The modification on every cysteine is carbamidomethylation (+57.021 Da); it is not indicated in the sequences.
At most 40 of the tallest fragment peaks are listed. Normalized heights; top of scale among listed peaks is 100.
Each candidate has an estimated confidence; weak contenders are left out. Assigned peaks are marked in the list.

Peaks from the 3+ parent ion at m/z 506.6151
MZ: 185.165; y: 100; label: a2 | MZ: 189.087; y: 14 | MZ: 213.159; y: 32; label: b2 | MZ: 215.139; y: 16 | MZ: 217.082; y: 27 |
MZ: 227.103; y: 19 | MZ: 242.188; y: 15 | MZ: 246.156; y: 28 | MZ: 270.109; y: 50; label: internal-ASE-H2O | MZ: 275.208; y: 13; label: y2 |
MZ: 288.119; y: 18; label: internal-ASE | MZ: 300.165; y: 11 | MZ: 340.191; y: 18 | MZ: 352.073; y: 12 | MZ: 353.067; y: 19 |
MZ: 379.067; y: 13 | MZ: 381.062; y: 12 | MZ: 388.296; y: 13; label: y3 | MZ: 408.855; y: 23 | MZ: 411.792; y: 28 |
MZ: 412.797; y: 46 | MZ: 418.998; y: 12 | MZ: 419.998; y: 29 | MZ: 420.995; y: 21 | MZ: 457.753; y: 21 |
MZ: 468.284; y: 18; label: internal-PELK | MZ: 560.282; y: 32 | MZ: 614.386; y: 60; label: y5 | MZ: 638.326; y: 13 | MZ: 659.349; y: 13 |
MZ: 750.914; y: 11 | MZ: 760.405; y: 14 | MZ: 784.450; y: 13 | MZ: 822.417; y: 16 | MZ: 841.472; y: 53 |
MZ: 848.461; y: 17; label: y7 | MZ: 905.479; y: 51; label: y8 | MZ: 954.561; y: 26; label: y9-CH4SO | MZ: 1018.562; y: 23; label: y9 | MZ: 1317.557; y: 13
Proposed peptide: VIASELGSM(ox)PELKK (confidence 0.99)
Mods: oxidation on M9 | Calculated monoisotopic mass: 1516.8171 Da | Explained intensity: 43% | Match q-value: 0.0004 | From protein: Leucine--tRNA ligase, cytoplasmic (LARS1, Q9P2J5) | Position in protein: 971-984 | Neutral mass: 1516.823 Da | Order taken from the database: V1-I2, A3-E5, S8-M9, P10-E11

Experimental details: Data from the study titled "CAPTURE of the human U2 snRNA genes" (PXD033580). The sample analysed here came from Homo sapiens. The sample: strain: HEK293 stably expressing dCas9BAP and BirA; material: crosslinked chromatin; treatment: PSE guide RNA (G6); time: 24 h after guide transfection; extract: streptavidin pull-down of biotinylated dCas9. Digestion of the proteins employed trypsin. Acquisition details: instrument Q Exactive, fragmentation HCD.